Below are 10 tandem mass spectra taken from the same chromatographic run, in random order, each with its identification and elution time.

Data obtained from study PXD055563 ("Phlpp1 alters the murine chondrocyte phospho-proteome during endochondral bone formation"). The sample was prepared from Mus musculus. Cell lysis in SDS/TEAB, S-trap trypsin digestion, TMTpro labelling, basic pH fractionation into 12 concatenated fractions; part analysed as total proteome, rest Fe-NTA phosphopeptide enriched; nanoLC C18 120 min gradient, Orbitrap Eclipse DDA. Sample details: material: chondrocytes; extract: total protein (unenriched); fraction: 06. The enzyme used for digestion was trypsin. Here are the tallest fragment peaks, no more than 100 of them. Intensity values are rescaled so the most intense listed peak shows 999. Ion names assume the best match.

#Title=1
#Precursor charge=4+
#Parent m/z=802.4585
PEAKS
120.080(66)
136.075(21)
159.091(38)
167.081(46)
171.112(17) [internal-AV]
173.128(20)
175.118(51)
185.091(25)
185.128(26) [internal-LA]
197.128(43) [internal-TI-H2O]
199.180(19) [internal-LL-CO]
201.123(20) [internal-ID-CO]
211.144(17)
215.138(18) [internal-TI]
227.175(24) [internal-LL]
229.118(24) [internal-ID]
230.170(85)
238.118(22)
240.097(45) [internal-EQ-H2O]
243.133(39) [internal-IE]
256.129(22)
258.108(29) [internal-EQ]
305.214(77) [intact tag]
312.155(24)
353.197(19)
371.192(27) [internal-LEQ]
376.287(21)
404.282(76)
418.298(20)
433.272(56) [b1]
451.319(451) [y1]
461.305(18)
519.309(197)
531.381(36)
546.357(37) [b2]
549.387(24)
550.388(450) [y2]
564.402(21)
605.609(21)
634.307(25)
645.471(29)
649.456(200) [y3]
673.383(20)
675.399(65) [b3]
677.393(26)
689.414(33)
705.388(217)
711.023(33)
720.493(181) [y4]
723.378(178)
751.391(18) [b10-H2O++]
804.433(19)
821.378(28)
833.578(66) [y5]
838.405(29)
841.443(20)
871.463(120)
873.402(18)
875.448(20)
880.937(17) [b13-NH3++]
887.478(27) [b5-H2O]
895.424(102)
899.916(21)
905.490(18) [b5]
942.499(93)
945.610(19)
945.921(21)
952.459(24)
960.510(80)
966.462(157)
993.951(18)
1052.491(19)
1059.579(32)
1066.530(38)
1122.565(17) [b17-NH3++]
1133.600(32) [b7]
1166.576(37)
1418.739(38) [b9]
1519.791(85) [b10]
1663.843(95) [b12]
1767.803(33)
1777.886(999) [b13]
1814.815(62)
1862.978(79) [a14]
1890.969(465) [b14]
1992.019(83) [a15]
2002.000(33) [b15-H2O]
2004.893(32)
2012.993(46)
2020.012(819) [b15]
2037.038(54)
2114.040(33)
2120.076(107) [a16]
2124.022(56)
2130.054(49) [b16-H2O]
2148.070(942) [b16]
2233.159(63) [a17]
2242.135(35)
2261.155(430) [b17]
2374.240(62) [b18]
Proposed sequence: (tmtpro)-QIEETIDRETSGNLEQLLLAVVK(tmtpro), 0.99
Eluted at 129.8 min

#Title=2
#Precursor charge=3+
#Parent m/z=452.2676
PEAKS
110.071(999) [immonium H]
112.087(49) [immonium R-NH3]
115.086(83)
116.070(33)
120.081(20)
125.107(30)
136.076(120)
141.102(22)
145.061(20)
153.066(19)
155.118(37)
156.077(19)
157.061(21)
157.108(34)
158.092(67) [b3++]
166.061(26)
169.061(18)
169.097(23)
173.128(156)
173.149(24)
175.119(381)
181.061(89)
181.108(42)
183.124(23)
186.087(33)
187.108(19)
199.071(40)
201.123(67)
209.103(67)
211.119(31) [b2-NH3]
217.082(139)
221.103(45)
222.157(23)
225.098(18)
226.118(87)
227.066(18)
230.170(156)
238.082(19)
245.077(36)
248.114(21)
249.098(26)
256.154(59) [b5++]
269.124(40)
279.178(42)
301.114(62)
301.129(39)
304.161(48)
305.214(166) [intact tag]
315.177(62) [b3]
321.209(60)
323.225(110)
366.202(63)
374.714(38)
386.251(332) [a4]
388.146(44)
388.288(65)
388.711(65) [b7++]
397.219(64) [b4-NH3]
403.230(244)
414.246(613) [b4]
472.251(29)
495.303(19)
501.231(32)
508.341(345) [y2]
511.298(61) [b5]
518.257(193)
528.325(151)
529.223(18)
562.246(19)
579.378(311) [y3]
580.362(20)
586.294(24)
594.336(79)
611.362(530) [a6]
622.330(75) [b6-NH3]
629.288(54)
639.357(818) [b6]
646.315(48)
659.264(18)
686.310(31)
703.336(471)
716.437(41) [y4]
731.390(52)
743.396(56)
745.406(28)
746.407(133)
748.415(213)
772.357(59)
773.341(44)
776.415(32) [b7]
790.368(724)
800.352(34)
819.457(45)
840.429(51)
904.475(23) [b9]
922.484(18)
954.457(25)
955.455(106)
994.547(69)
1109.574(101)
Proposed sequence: RASVPQHAGK(tmtpro), 0.99
Eluted at 19.0 min

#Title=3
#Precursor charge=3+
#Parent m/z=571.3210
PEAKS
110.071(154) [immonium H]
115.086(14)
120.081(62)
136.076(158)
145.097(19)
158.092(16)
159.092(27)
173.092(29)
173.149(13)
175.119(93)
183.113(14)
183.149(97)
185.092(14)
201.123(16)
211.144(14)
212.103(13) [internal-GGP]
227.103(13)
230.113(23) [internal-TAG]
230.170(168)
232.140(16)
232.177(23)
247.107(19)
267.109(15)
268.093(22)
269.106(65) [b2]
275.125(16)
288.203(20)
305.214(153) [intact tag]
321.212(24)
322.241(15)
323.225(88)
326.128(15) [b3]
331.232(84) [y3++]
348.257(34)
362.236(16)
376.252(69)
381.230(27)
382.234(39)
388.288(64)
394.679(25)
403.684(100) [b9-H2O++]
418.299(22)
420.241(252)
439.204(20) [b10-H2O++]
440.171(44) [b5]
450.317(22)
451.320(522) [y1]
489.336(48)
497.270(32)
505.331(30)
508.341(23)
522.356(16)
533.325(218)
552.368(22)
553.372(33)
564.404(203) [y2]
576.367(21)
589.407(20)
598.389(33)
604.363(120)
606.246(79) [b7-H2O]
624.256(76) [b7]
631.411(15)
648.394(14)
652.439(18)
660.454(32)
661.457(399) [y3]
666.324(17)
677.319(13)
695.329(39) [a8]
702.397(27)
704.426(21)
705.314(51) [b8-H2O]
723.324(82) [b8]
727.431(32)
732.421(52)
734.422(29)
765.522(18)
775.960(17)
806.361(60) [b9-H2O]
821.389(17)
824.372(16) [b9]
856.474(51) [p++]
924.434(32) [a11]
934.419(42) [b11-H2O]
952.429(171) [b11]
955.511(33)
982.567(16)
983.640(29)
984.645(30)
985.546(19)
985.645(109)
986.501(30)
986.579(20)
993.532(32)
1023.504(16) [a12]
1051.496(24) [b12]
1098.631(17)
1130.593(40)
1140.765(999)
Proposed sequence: MHGGGPSVTAGVPLK(tmtpro), 0.99
Eluted at 61.4 min

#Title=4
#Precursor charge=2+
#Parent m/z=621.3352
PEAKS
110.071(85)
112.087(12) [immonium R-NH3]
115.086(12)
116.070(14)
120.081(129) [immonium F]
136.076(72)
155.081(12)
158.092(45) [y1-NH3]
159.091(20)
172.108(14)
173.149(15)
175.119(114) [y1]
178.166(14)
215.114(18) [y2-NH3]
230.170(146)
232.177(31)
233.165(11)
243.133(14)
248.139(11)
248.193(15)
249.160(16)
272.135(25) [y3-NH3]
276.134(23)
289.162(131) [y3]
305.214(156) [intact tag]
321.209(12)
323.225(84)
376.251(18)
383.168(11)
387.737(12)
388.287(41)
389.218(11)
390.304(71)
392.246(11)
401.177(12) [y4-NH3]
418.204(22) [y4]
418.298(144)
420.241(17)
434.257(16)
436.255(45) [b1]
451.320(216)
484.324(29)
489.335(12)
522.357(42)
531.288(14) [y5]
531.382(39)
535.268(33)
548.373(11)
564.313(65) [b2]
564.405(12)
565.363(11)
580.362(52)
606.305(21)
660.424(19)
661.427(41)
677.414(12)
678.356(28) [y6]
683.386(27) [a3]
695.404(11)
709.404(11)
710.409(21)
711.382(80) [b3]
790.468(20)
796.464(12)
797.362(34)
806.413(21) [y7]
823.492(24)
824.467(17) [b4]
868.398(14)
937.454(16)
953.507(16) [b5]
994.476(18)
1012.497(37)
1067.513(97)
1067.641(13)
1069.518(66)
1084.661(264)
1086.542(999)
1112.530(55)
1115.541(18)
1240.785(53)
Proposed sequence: (tmtpro)-MQFIEGGR, 0.99
Eluted at 72.3 min

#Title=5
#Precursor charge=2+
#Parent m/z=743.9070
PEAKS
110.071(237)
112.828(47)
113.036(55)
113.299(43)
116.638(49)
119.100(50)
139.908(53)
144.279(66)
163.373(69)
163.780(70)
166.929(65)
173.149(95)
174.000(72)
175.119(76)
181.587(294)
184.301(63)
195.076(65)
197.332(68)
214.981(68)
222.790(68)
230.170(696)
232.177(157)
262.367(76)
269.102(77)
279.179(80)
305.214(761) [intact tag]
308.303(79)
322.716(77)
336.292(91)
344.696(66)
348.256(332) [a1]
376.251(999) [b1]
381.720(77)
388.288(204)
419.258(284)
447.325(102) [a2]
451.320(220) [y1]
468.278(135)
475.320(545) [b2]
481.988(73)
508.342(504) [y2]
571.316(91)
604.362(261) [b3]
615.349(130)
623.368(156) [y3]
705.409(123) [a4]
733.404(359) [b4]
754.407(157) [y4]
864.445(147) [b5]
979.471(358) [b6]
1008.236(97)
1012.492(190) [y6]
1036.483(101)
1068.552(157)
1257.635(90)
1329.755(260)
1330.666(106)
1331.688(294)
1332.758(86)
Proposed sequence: (tmtpro)-AVEEMN(deam)GK(tmtpro), 0.99
Eluted at 57.5 min

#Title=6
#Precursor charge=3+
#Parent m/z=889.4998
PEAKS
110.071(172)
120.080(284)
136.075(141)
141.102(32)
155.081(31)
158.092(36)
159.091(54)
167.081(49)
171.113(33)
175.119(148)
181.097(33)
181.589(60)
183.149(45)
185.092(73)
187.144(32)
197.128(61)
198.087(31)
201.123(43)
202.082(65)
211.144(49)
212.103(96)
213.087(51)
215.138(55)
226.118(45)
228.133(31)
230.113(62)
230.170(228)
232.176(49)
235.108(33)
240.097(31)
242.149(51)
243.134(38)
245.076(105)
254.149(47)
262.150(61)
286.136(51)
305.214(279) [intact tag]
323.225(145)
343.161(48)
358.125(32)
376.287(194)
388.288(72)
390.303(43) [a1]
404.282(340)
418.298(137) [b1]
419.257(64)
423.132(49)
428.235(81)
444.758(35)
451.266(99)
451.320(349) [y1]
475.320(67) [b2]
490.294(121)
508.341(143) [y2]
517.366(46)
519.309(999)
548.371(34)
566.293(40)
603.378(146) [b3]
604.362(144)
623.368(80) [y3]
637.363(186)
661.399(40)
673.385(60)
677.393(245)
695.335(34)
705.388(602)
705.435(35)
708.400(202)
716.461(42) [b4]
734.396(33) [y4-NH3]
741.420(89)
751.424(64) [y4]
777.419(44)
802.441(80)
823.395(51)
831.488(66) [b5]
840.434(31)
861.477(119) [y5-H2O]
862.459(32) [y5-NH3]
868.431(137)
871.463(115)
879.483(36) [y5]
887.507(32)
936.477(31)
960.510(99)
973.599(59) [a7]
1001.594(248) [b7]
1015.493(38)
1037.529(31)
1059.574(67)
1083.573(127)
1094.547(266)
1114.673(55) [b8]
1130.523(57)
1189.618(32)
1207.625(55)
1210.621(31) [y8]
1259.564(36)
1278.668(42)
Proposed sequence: (tmtpro)-IGQIDGLITQLETTQQDGK(tmtpro), 0.99
Eluted at 119.0 min

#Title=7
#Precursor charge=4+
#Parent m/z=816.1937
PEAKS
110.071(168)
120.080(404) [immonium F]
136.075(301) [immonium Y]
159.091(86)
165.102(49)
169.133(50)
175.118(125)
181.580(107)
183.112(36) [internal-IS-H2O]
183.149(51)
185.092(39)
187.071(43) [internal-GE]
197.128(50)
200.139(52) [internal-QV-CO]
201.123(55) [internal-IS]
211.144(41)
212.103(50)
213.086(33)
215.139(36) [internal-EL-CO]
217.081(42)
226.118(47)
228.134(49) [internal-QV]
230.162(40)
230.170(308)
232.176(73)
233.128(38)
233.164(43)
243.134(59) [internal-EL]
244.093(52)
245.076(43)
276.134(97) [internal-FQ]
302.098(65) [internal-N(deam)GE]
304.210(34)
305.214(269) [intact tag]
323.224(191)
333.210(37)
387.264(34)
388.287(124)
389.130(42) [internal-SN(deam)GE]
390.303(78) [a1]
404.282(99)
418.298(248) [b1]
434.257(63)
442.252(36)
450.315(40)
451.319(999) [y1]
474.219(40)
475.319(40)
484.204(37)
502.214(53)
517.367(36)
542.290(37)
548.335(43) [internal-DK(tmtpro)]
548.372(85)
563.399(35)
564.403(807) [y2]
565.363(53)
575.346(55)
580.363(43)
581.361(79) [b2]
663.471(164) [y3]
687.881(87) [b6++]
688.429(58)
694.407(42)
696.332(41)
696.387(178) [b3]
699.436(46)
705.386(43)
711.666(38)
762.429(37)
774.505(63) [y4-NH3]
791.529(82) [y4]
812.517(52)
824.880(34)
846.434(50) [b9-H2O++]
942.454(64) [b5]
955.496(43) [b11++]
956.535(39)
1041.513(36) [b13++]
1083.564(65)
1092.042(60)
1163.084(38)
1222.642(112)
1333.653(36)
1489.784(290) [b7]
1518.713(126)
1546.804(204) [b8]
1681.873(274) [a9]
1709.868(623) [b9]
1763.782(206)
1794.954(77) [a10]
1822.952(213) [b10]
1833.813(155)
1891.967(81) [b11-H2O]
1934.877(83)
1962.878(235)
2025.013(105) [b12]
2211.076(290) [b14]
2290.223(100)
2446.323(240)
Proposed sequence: (tmtpro)-IYDMDK(tmtpro)DGYISN(deam)GELFQVLK(tmtpro), 0.95
Eluted at 113.5 min

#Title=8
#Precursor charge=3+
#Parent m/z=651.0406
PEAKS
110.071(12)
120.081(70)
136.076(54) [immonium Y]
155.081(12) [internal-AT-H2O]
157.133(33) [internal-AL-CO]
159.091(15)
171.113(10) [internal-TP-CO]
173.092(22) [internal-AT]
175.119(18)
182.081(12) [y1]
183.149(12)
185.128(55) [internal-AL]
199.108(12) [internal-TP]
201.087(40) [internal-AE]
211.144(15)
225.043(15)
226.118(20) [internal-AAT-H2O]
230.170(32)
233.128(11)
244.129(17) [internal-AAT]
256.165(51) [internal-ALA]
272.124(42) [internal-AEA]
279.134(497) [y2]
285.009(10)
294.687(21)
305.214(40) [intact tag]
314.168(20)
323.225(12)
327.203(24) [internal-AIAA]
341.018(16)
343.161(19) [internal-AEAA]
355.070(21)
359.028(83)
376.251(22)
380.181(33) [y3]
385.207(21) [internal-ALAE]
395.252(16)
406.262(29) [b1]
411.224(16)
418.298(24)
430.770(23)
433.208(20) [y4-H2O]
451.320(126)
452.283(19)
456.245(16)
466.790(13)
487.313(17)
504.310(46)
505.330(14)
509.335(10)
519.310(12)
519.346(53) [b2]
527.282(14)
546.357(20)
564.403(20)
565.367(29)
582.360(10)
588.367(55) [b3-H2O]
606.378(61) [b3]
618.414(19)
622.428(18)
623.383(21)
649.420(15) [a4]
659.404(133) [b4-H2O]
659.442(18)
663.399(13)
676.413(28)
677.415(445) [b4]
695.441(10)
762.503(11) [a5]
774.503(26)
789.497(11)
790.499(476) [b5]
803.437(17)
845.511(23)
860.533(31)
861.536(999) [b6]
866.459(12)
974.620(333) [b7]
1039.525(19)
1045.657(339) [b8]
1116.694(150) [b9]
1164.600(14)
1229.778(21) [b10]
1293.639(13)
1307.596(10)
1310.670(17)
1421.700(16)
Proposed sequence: (tmtpro)-TISALAIAALAEAATPY, 0.99
Eluted at 133.4 min

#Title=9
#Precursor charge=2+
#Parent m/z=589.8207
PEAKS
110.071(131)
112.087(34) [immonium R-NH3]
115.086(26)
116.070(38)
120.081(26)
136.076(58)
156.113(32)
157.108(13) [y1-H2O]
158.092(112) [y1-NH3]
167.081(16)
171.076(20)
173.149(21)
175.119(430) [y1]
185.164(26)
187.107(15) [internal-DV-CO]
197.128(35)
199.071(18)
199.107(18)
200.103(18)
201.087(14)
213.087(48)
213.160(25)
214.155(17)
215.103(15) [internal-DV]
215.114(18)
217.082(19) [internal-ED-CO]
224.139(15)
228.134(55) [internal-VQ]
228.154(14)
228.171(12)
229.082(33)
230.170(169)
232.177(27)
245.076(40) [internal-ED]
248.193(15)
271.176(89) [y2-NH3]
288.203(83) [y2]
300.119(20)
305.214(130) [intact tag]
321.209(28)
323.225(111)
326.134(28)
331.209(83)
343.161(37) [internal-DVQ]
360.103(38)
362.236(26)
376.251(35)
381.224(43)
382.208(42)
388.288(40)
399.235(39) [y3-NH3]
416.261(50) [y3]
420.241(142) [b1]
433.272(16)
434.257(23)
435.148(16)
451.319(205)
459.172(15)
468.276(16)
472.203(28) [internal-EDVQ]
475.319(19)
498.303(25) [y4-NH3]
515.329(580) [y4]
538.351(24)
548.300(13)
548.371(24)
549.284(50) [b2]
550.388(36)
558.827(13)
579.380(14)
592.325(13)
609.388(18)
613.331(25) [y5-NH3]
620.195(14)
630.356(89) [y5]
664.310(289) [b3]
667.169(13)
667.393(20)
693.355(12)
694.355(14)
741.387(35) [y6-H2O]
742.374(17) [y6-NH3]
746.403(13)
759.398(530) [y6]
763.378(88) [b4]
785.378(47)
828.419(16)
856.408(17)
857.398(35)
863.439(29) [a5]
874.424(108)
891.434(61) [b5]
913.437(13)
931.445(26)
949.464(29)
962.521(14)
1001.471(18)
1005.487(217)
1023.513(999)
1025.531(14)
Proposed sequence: (tmtpro)-N(deam)EDVQLR, 0.99
Eluted at 46.1 min

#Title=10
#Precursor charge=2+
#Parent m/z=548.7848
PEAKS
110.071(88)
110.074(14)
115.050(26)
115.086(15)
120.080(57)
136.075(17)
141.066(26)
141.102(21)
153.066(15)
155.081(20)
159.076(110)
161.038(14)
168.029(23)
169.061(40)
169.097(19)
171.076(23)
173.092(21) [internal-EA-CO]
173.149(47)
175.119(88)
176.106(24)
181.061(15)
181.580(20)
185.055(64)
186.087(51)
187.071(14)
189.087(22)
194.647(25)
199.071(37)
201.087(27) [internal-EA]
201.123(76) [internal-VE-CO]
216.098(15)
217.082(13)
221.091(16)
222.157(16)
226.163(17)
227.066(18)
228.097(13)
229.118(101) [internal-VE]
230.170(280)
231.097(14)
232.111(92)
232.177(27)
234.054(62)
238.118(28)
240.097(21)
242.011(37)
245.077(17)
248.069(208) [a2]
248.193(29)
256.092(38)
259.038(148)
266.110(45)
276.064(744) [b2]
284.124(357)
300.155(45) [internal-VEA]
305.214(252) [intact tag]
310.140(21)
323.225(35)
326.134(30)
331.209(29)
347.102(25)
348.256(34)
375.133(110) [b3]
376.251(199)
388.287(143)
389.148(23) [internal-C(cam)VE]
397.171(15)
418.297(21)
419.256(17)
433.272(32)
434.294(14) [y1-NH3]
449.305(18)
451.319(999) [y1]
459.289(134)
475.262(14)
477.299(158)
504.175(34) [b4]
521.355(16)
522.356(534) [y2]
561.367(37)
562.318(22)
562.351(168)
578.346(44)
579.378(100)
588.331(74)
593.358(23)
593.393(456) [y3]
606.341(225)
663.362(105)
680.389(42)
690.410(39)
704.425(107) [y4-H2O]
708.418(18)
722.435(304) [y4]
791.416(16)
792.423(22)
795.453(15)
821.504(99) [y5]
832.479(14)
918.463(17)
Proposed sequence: DC(cam)VEAAK(tmtpro), 0.95
Eluted at 32.1 min